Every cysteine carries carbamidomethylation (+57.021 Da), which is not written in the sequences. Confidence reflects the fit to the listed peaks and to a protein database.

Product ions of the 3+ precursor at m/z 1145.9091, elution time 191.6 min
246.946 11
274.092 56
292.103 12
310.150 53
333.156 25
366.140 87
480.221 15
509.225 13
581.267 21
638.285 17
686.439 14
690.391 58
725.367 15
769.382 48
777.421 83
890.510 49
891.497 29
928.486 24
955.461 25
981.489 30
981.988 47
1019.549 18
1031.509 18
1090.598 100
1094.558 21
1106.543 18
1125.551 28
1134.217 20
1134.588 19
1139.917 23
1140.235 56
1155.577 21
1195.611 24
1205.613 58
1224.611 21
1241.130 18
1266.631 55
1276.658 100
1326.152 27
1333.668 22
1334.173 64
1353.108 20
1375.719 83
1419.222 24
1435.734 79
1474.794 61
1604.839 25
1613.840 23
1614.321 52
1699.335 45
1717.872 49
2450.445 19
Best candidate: AHTTSTGLWGLVN[Deamidated]NAGHNEVVADAELSPVATFR
Estimated confidence: 35%
Competing matches: AHTTSTGLWGLVNN[Deamidated]AGHNEVVADAELSPVATFR (35%); AHTTSTGLWGLVNNAGHNEVVADAELSPVATFR with an M+1 precursor (25%)
Protein match: 11-beta-hydroxysteroid dehydrogenase type 2 (HSD11B2, P80365) | Measured neutral mass: 3434.705 Da
Ions assigned for the first candidate:
m/z 690.391: y6
m/z 777.421: y7
m/z 890.510: y8
m/z 1019.549: y9
m/z 1090.598: y10
m/z 1205.613: y11
m/z 1276.658: y12
m/z 1375.719: y13
m/z 1474.794: y14
m/z 1717.872: y16
m/z 1106.543: y21(2+)
m/z 1241.130: y24(2+)
m/z 1334.173: y25(2+)
m/z 1419.222: y27(2+)
m/z 1614.321: y31(2+)
m/z 310.150: b3
m/z 769.382: b8
m/z 955.461: b9
m/z 1125.551: b11
m/z 480.221: b5-H2O
m/z 581.267: b6-H2O
m/z 638.285: b7-H2O
m/z 1139.917: precursor-H2O(3+)
m/z 1140.235: precursor-NH3(3+)

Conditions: The sample was obtained from Homo sapiens. Sample conditions: material: colon mucosa biopsy; clinical group: rheumatoid arthritis, gastrointestinal healthy; method: label-free LC-MS/MS, Q Exactive Plus, positive DDA. The proteins underwent trypsin digestion. Fragmentation method: HCD.